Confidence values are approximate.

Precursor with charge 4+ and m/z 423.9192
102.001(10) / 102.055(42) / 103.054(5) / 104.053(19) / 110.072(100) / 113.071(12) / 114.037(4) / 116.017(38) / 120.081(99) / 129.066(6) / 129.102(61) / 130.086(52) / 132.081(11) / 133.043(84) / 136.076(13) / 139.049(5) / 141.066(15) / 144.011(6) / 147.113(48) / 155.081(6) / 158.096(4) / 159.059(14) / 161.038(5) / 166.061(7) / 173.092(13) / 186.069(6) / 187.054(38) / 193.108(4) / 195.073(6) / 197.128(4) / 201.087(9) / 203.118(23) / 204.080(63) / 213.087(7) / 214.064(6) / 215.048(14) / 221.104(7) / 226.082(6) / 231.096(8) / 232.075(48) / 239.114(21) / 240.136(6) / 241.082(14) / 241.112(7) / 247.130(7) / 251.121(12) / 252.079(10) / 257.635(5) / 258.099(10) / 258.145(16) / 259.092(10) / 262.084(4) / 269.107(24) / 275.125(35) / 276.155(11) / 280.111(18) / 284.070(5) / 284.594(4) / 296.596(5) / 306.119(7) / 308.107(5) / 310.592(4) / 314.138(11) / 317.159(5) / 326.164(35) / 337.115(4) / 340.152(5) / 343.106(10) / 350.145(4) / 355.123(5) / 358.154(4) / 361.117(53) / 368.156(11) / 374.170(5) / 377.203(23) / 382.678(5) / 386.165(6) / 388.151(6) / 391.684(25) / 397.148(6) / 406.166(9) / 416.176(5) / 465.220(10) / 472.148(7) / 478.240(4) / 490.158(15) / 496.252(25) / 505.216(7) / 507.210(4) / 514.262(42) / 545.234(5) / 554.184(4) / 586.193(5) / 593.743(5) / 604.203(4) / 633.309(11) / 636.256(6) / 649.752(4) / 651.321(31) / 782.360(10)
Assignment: C[+57.0215]AEENC[+57.0215]FMHHTEK
Posterior probability: 99%
Intensity explained: 75% | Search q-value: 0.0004 | Protein: Complement C3 (C3, Q2UVX4) | Protein positions: 1511-1523 | Protein's organism: Bos taurus | Measured neutral mass: 1691.648 Da | Order not shown by the fragments: C1-A2
Assigned peaks:
102.055,imm E
104.053,imm M
110.072,imm H
120.081,imm F
129.102,y1-18
130.086,y1-17
133.043,a1
147.113,y1
173.092,int(AE-28)
201.087,int(AE)
204.080,a2
213.087,int(TE-18)
214.064,b2-18
221.104,int(HT-18)
231.096,int(TE)
232.075,b2
239.114,int(HT)
241.082,int(EE-18)
241.112,int(MH-28)
247.130,int(HH-28)
257.635,y4^2
258.145,y2-18
259.092,int(EE)
269.107,int(MH)
275.125,int(HH)
276.155,y2
280.111,int(C[+57.0215]F-28)
308.107,int(C[+57.0215]F)
317.159,y5-18^2
326.164,y5^2
343.106,b3-18
350.145,int(HTE-18)
361.117,b3
368.156,int(HTE)
377.203,y3
382.678,y6-18^2
391.684,y6^2
406.166,int(MHH)
416.176,int(FMH)
465.220,y7^2
472.148,b4-18
490.158,b4
496.252,y4-18
505.216,int(HHTE)
507.210,int(MHHT)
514.262,y4
545.234,y8^2
586.193,b5-18
593.743,y9-17^2
604.203,b5
633.309,y5-18
651.321,y5
782.360,y6

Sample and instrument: Species in the dataset: Homo sapiens and Mus musculus. The study profiles the proteome of exosomes and exomeres from cancer cell lines, tissue explants, plasma and other bodily fluids to find pan-exosome markers and cancer-specific exosomal protein biomarkers. Sample conditions: material: exosomes from cell culture supernatant; extract: sequential ultracentrifugation, tryptic digest. The proteins had been digested by trypsin. Note that fragmentation was by HCD.